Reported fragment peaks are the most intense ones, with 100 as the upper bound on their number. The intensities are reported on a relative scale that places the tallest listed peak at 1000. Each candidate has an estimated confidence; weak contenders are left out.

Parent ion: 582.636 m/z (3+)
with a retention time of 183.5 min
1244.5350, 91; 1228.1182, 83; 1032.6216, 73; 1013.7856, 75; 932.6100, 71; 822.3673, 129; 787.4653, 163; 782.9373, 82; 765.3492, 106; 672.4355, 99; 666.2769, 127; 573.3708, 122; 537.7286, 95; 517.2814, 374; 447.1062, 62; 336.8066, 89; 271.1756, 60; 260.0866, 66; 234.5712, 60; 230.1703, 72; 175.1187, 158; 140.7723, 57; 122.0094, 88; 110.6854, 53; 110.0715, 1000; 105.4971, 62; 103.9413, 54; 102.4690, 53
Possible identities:
1) [+229.1629]-ATDC[+45.9877]VGHDVATLLR (prob. 0.99)
Monoisotopic mass: 1744.8803 Da
Share of listed intensity explained: 69%
Bonds covered: 8 of 13
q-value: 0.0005
Protein match: hexokinase (HK1, G1SRI8)
Protein positions: 629-642
Organism: Oryctolagus cuniculus
Fragment assignments: 110.0715: immonium H; 175.1187: y1; 230.1703: intact tag; 271.1756: y2-NH3; 517.2814: b3; 537.7286: b8++; 573.3708: y5; 666.2769: b4; 672.4355: y6; 765.3492: b5; 787.4653: y7; 822.3673: b6

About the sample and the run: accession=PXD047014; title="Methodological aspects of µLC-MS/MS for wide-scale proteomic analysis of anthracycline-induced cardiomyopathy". The material is from Oryctolagus cuniculus. Conditions of this sample: strain: New Zealand White; material: left ventricular myocardium; tmt channels: daunorubicin-treated and saline control, 3 animals each. Protein digestion was performed with trypsin. Setup: Q Exactive, HCD.